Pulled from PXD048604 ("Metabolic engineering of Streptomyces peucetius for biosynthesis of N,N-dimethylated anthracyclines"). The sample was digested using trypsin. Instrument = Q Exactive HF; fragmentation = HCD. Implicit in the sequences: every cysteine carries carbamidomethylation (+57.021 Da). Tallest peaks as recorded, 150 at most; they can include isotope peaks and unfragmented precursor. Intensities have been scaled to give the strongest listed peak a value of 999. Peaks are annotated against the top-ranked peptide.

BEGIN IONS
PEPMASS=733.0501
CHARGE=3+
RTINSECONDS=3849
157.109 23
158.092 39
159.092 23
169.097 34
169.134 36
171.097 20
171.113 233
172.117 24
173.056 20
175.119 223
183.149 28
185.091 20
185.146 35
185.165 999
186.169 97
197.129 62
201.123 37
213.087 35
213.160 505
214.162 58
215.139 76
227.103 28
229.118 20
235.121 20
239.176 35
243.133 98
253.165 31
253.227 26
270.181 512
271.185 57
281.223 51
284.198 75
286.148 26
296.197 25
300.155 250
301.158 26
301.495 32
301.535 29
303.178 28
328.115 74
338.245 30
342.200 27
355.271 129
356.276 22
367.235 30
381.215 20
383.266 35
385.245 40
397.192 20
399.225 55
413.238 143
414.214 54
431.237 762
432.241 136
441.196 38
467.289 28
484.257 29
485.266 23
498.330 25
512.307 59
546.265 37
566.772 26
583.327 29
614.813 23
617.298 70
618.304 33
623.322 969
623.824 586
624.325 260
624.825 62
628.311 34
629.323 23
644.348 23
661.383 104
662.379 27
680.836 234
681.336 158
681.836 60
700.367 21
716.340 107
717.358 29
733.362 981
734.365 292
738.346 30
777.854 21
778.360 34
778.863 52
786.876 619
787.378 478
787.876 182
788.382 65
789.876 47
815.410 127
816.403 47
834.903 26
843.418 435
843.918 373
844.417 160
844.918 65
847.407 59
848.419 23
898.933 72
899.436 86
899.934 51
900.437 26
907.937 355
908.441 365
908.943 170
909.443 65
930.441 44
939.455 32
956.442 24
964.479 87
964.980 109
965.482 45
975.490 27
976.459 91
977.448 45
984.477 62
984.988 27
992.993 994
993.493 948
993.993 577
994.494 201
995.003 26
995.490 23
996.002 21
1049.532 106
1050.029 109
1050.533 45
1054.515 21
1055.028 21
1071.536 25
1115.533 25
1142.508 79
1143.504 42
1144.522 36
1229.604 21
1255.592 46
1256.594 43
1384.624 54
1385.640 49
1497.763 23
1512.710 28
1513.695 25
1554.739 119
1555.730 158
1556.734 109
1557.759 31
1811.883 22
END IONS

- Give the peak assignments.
  175.12 y1 +R, 303.18 y2 +Q, 431.24 y3 +Q, 546.27 y4 +D, 617.30 y5 +A, 847.41 y7 +MV, 976.46 y8 +E, 623.32 y10(2+) +IR, 680.84 y11(2+) +D, 738.35 y12(2+) +D, 786.88 y13(2+) +P, 843.42 y14(2+) +L, 907.94 y15(2+) +E, 964.48 y16(2+) +L, 992.99 y17(2+) +G, 1049.53 y18(2+) +L, 213.16 b2 +VL, 270.18 b3 +G, 383.27 b4 +L, 512.31 b5 +E, 157.11 y1-H2O, 158.09 y1-NH3, 286.15 y2-NH3, 414.21 y3-NH3, 1115.53 y9-NH3, 614.81 y10-NH3(2+), 1554.74 y13-H2O, 1555.73 y13-NH3, 778.36 y13-NH3(2+), 834.90 y14-NH3(2+), 898.93 y15-H2O(2+), 984.48 y17-NH3(2+), 185.17 a2, 355.27 a4, 171.11 internal LG, 185.09 internal PD-CO, 201.12 internal DI-CO, 213.09 internal PD, 215.14 internal LE-CO, 229.12 internal DI, 243.13 internal LE, 284.20 internal LGL, 300.16 internal GLE, 328.12 internal PDD, 413.24 internal LGLE, 441.20 internal LPDD, 172.12 internal LG isotope, 186.17 a2 isotope, 214.16 b2 isotope, 271.19 b3 isotope, 301.16 internal GLE isotope, 356.28 a4 isotope, 432.24 y3 isotope, 618.30 y5 isotope, 623.82 y10(2+) isotope, 624.33 y10(2+) 2nd isotope, 624.83 y10(2+) 3rd isotope, 681.34 y11(2+) isotope, 681.84 y11(2+) 2nd isotope, 778.86 y13-NH3(2+) isotope, 787.38 y13(2+) isotope, 787.88 y13(2+) 2nd isotope, 788.38 y13(2+) 3rd isotope, 843.92 y14(2+) isotope, 844.42 y14(2+) 2nd isotope, 844.92 y14(2+) 3rd isotope, 899.44 y15-H2O(2+) isotope, 899.93 y15-H2O(2+) 2nd isotope, 900.44 y15-H2O(2+) 3rd isotope, 908.44 y15(2+) isotope, 908.94 y15(2+) 2nd isotope, 909.44 y15(2+) 3rd isotope, 964.98 y16(2+) isotope, 965.48 y16(2+) 2nd isotope, 993.49 y17(2+) isotope, 993.99 y17(2+) 2nd isotope, 994.49 y17(2+) 3rd isotope, 1050.03 y18(2+) isotope, 1050.53 y18(2+) 2nd isotope, 1556.73 y13-NH3 isotope

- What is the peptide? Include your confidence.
  VLGLELPDDIREMVADQQR
Estimated confidence: almost certain, 99%